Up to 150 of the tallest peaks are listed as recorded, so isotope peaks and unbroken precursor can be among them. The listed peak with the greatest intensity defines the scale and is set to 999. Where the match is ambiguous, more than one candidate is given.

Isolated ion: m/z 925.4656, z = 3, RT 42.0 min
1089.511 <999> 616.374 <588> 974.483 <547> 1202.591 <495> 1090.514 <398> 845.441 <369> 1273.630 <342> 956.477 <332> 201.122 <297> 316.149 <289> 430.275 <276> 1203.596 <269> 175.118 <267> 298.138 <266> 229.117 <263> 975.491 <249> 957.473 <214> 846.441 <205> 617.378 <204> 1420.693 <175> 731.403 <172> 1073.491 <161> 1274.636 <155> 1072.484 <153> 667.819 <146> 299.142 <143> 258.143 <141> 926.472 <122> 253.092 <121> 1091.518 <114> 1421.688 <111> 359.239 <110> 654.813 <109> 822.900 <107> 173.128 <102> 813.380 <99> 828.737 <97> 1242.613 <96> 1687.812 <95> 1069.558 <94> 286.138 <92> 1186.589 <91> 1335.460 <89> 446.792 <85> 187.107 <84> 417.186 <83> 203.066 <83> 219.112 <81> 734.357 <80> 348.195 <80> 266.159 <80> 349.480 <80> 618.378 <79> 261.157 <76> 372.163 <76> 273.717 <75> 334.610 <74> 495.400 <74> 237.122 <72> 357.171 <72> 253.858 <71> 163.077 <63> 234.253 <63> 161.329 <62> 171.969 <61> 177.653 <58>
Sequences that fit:
1. IDSIFDHKIDGIFALDENDSVAALR [firm, 99%]
Formula: C123H192N32O41
Theoretical neutral mass: 2773.3923 Da
Backbone bonds with an ion: 15 of 24
Organism: Flavobacterium johnsoniae
Labelled peaks:
y10: 1089.511
y6: 616.374
y9: 974.483
y11: 1202.591
y10 isotope: 1090.514
y8: 845.441
y12: 1273.630
b8: 956.477
a2: 201.122
b3: 316.149
y4: 430.275
y11 isotope: 1203.596
y1: 175.118
b3-H2O: 298.138
b2: 229.117
y9 isotope: 975.491
b8 isotope: 957.473
y8 isotope: 846.441
y6 isotope: 617.378
y13: 1420.693
y7: 731.403
y10-NH3 isotope: 1073.491
y12 isotope: 1274.636
y10-NH3: 1072.484
internal SVA: 258.143
internal DH: 253.092
y10 2nd isotope: 1091.518
y13 isotope: 1421.688
y3: 359.239
y16-H2O: 1687.812
b9: 1069.558
internal IDG: 286.138
internal SV: 187.107
internal DS: 203.066
internal FA: 219.112
internal HK: 266.159
y6 2nd isotope: 618.378
internal IF: 261.157

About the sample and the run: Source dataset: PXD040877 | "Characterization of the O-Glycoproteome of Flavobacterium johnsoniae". Sample source (organism): Flavobacterium johnsoniae UW101. Enzymatic digestion was performed using trypsin. Data were collected on Orbitrap Fusion Lumos.